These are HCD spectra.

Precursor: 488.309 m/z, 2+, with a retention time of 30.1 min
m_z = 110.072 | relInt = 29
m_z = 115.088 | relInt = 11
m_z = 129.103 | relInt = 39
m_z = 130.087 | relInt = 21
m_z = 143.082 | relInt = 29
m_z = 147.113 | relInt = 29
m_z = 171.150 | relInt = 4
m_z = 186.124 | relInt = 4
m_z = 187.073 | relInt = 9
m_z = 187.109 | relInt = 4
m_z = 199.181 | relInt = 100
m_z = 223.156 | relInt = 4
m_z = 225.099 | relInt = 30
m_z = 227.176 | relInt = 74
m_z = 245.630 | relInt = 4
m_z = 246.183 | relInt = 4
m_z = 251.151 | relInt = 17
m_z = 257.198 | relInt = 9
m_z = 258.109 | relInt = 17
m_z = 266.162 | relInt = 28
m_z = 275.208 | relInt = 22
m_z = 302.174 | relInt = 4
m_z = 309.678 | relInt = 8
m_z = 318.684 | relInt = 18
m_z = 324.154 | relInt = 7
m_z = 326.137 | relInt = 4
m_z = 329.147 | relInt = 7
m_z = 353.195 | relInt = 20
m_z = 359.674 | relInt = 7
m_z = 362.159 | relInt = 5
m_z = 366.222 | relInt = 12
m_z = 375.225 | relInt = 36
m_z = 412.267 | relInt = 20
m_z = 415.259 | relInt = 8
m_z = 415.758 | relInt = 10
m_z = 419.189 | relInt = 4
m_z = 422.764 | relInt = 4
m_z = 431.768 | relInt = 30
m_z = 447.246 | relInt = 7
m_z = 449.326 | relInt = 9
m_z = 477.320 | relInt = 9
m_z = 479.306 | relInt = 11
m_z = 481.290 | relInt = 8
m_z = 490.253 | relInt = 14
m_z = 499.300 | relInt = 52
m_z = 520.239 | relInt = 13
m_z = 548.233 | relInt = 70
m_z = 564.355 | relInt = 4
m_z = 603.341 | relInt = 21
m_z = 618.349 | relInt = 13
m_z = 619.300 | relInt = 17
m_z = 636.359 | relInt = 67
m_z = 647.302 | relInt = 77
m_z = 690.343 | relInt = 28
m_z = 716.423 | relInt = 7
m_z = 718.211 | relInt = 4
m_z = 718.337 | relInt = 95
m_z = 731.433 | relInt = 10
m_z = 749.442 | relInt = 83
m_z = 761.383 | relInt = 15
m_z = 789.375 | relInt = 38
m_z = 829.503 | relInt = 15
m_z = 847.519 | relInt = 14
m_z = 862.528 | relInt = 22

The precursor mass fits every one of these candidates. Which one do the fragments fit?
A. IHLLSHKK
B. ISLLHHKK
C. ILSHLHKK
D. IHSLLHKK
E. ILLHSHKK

E; ILLHSHKK. b and y ions that find a matching peak: 11 for A, 8 for B, 11 for C, 9 for D and 15 for E.

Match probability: 99%
Ion assignments:
* 199.181 = a2
* 749.442 = y6
* 227.176 = b2
* 636.359 = y5
* 499.300 = y4
* 129.103 = y1-H2O
* 375.225 = y6++
* 431.768 = y7++
* 225.099 = HS internal
* 147.113 = y1
* 110.072 = H immonium
* 266.162 = HK internal
* 275.208 = y2
* 862.528 = y7
* 130.087 = y1-NH3
* 353.195 = SHK internal
* 412.267 = y3
* 318.684 = y5++
* 251.151 = LH internal
* 829.503 = b7
* 490.253 = HSHK internal
* 618.349 = y5-H2O
* 366.222 = y6-H2O++
* 479.306 = precursor-H2O++
* 731.433 = y6-H2O
* 477.320 = b4
* 449.326 = a4
* 257.198 = y2-H2O
* 309.678 = y5-H2O++
* 415.259 = b7++
* 481.290 = y4-H2O
* 362.159 = HSH internal
* 564.355 = b5
* 223.156 = LH-CO internal
* 422.764 = y7-H2O++